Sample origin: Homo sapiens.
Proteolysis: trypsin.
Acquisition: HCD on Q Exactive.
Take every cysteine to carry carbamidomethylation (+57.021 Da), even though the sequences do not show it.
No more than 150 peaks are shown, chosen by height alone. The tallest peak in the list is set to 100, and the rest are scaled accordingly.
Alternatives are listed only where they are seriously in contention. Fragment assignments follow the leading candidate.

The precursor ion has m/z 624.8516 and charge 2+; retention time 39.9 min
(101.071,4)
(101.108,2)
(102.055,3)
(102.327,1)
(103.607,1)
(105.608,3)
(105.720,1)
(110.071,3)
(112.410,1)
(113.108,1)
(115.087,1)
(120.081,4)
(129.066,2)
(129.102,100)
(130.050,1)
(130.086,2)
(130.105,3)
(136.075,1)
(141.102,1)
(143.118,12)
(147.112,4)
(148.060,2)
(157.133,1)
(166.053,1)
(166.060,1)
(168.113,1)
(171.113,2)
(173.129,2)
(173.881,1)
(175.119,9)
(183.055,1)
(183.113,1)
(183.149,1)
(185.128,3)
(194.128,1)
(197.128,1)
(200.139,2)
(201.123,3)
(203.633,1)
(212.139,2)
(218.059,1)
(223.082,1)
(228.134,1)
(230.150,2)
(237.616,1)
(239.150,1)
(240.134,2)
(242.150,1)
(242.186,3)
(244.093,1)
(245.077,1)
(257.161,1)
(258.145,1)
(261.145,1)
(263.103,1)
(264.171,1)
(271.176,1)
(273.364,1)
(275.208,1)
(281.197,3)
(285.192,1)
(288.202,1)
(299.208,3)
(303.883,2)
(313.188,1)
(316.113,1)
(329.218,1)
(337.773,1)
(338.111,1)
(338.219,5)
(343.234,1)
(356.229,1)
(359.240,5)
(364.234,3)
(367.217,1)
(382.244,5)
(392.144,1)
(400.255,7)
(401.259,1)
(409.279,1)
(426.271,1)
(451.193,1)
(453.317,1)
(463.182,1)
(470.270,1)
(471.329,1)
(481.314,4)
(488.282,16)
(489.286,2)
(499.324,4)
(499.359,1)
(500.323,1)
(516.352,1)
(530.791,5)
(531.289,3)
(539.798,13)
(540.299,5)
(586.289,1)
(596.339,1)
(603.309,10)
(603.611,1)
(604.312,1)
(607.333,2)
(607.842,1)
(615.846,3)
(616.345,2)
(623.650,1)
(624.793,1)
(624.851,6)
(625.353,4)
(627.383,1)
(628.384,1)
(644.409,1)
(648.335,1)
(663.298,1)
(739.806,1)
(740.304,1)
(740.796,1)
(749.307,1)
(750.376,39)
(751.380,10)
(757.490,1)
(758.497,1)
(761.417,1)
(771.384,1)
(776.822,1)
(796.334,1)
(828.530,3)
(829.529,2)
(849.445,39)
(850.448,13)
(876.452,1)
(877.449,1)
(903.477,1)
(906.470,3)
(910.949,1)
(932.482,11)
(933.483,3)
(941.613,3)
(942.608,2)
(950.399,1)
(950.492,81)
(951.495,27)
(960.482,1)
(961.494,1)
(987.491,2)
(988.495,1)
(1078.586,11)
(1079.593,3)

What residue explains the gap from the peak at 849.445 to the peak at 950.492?
With a residue mass of 101.048, threonine (T) matches the gap of 101.047.

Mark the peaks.
175.119 y1, 288.202 y2, 359.240 y3, 488.282 y4, 603.309 y5, 750.376 y6, 849.445 y7, 950.492 y8, 1078.586 y9, 539.798 y9 2+, 596.339 y10 2+, 171.113 b2, 299.208 b3, 400.255 b4, 499.324 b5, 761.417 b7, 271.176 y2-NH3, 470.270 y4-H2O, 932.482 y8-H2O, 530.791 y9-H2O 2+, 281.197 b3-H2O, 382.244 b4-H2O, 481.314 b5-H2O, 143.118 a2, 471.329 a5, 615.846 precursor-H2O 2+, 624.851 precursor 2+, 157.133 int. AI-CO, 173.129 int. TV-CO, 183.113 int. TV-H2O, 185.128 int. AI, 201.123 int. TV, 212.139 int. KT-H2O, 230.150 int. KT, 242.186 int. LK, 245.077 int. DE, 263.103 int. FD, 316.113 int. DEA, 329.218 int. KTV, 343.234 int. LKT, 392.144 int. FDE, 463.182 int. FDEA, 101.108 immonium K, 102.055 immonium E, 120.081 immonium F, 401.259 b4 iso1, 489.286 y4 iso1, 500.323 b5 iso1, 531.289 y9-H2O 2+ iso1, 540.299 y9 2+ iso1, 604.312 y5 iso1, 616.345 precursor-H2O 2+ iso1, 625.353 precursor 2+ iso1, 751.380 y6 iso1, 850.448 y7 iso1, 933.483 y8-H2O iso1, 951.495 y8 iso1, 1079.593 y9 iso1

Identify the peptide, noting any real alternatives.
  GLKTVFDEAIR	99%

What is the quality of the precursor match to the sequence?
Calculated m/z 624.8510 implies an error of +1.0 ppm.

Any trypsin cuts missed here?
1; cleavage was missed after K3.

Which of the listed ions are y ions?
y1, y2, y3, y4, y5, y6, y7, y8, y9 and y10.

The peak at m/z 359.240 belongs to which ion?
The ion y3 gives the peak at m/z 359.240; it corresponds to the last 3 residues (AIR), charge 1+.